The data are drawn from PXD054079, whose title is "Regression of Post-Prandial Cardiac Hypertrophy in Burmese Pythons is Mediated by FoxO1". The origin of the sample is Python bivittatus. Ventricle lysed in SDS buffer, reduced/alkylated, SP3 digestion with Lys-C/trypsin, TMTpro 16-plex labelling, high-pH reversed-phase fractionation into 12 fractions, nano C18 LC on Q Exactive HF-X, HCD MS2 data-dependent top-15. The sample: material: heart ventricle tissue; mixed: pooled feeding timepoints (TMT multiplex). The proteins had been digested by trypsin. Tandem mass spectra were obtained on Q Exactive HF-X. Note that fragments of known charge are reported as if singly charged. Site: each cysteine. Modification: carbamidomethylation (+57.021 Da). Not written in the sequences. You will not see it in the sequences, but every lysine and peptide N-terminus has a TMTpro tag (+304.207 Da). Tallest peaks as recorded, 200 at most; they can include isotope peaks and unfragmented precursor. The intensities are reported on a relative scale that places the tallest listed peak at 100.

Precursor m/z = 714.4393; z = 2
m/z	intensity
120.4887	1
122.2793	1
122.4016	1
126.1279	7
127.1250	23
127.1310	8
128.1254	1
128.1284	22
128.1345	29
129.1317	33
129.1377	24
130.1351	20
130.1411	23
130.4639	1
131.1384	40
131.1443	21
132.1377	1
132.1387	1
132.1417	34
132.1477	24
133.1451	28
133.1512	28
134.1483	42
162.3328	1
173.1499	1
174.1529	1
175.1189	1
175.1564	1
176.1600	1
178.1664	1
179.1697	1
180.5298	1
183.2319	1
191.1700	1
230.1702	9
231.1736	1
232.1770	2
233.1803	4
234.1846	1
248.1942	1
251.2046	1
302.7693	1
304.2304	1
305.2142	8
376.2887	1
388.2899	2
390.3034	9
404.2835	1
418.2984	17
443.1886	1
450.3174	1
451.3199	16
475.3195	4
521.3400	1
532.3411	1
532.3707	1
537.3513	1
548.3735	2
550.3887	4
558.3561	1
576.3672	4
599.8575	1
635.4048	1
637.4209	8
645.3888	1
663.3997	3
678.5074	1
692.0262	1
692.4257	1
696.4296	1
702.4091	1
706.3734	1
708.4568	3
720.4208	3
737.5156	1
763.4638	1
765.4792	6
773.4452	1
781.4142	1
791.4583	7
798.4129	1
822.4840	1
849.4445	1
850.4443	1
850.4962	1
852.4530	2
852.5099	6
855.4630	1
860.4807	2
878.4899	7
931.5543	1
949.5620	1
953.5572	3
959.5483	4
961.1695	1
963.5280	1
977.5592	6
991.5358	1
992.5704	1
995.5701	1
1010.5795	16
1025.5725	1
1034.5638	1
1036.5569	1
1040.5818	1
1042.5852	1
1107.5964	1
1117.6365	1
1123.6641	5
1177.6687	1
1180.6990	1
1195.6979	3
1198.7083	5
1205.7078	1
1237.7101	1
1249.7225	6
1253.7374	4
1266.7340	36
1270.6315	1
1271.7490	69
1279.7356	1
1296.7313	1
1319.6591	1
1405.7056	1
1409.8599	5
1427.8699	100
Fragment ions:
451.3199 y1 +K
550.3887 y2 +V
637.4209 y3 +S
708.4568 y4 +A
765.4792 y5 +G
852.5099 y6 +S
953.5572 y7 +T
1010.5795 y8 +G
418.2984 b1 +I
475.3195 b2 +G
576.3672 b3 +T
663.3997 b4 +S
720.4208 b5 +G
791.4583 b6 +A
878.4899 b7 +S
977.5592 b8 +V
532.3707 y2-18
992.5704 y8-18
558.3561 b3-18
645.3888 b4-18
702.4091 b5-18
773.4452 b6-18
860.4807 b7-18
959.5483 b8-18
390.3034 a1
548.3735 a3
635.4048 a4
692.4257 a5
763.4638 a6
850.4962 a7
949.5620 a8
1427.8699 precursor
305.2142 tag ion
126.1279 reporter
127.1250 reporter
127.1310 reporter
128.1254 reporter
128.1284 reporter
128.1345 reporter
129.1317 reporter
129.1377 reporter
130.1351 reporter
130.1411 reporter
131.1384 reporter
131.1443 reporter
132.1377 reporter
132.1387 reporter
132.1417 reporter
132.1477 reporter
133.1451 reporter
133.1512 reporter
134.1483 reporter
Candidate: IGTSGASVK - 0.99
Precursor error: -0.0 ppm; Share of listed intensity explained: 78%; Cleavages seen: 8 of 8; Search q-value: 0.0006; From protein: Apolipoprotein B-100 (APOB, A0A9F3QUS3); Taxon: Python bivittatus; Neutral mass: 1426.864 Da